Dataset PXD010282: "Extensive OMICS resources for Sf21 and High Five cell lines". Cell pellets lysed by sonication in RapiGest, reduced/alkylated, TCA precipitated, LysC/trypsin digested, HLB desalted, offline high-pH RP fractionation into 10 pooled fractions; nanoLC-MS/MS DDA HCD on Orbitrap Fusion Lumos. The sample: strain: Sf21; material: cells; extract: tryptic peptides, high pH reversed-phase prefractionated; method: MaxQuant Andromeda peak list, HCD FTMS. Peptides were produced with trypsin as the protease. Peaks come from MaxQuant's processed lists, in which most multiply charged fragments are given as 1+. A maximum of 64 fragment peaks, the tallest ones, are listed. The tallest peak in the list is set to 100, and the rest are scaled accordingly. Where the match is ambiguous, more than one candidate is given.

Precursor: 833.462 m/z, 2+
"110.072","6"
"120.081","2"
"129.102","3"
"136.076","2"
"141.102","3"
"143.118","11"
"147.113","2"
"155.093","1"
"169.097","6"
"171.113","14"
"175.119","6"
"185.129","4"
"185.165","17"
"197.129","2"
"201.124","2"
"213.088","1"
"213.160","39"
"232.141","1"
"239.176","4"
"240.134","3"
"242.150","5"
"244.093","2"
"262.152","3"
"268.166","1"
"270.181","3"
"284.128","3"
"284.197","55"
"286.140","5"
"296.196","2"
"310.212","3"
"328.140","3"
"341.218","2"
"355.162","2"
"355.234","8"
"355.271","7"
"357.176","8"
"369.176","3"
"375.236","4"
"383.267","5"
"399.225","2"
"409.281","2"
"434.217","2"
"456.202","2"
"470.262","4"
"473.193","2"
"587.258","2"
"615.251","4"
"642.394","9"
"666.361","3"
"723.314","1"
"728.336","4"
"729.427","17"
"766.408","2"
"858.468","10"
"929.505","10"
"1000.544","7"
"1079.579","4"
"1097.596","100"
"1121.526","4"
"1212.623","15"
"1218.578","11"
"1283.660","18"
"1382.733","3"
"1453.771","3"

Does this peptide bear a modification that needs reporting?
The answer is no.

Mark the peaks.
internal-PA-CO = 141.102; internal-AV-CO = 143.118; internal-PA = 169.097; internal-AV = 171.113; y1 = 175.119; internal-LA = 185.129; a2 = 185.165; internal-LS = 201.124; internal-DP = 213.088; b2 = 213.160; internal-PAA = 240.134; internal-AVA = 242.150; y2 = 262.152; internal-PAV = 268.166; b3 = 284.197; internal-VAD = 286.140; internal-ADPA = 355.162; internal-LAVA = 355.234; a4 = 355.271; internal-AVAD = 357.176; internal-PAAE = 369.176; y3 = 375.236; b4 = 383.267; y6 = 642.394; y7 = 729.427; y8 = 858.468; y9 = 929.505; y10 = 1000.544; y11-H2O = 1079.579; y11 = 1097.596; y12 = 1212.623; y13 = 1283.660; y14 = 1382.733; y15 = 1453.771

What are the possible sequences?
* VLAVADPAAESPAVLSR 0.99

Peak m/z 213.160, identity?
The peak at m/z 213.160 is b2: the first 2 residues (VL), charge 1+.

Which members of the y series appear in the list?
y1, y2, y3, y6, y7, y8, y9, y10, y11, y12, y13, y14 and y15.

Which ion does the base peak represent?
The peak at m/z 1097.596 is the ion y11, which here means the last 11 residues (PAAESPAVLSR), charge 1+.

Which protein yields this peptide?
Spermatogenesis-associated protein 20 isoform X1 (LOC118264075, A0A9R0CX70, Spodoptera frugiperda), residues 776 to 792.